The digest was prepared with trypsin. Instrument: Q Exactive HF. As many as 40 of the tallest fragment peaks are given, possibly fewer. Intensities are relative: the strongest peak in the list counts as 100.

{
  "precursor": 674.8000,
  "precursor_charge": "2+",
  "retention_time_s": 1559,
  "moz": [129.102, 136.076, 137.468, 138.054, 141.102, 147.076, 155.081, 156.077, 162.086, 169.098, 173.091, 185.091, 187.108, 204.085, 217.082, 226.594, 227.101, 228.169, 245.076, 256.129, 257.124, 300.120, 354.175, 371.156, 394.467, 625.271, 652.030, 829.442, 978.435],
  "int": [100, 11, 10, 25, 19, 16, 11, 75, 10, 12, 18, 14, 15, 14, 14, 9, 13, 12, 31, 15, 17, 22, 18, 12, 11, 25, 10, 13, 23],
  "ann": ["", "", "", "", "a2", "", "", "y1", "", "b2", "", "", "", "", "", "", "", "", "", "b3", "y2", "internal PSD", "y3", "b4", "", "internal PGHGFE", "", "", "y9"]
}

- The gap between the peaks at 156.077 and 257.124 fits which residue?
  A residue mass of 101.048, that of threonine (T), matches the observed gap of 101.047.

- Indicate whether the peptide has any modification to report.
  Nope.

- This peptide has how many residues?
  Length: 13 residues.

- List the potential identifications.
  APSDPGHGFEPTH (confidence 99%)